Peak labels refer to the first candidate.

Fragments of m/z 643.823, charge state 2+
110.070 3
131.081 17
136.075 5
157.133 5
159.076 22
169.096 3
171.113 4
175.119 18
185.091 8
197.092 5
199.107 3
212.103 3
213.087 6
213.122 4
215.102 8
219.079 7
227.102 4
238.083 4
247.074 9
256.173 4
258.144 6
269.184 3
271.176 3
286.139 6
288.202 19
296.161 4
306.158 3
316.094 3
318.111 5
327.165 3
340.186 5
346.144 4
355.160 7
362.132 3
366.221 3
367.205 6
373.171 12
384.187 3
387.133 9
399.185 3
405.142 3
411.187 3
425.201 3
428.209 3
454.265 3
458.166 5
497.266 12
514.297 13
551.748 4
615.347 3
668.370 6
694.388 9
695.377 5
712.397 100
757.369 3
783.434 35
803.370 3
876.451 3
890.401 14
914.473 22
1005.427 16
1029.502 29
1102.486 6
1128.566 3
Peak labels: 175.119 (y1+), 288.202 (y2+), 514.297 (y4+), 615.347 (y5+), 712.397 (y6+), 783.434 (y7+), 914.473 (y8+), 1029.502 (y9+), 1128.566 (y10+), 159.076 (b2+), 258.144 (b3+), 373.171 (b4+), 271.176 (y2-NH3+), 497.266 (y4-NH3+), 694.388 (y6-H2O+), 695.377 (y6-NH3+), 355.160 (b4-H2O+), 131.081 (a2+), 169.096 (int(AP)), 171.113 (int(AV)), 199.107 (int(PT)), 215.102 (int(VD)), 219.079 (int(DM-CO)), 227.102 (int(PE)), 247.074 (int(DM)), 286.139 (int(AVD)), 296.161 (int(PTP)), 318.111 (int(DMA)), 340.186 (int(PEL)), 346.144 (int(VDM)), 425.201 (int(PTPE))
Interpretation: SAVDMAPTPELR
ID confidence: near certain, 99%
Could also be: none
Modifications: none
Calculated mass: 1285.6336 Da
Share of listed intensity explained: 72%
Cleavages seen: 9 of 11
Observed mass: 1285.631 Da

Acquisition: Sample conditions: run type: standard. Fragmentation was carried out by HCD. Sample: chemically synthesised peptides.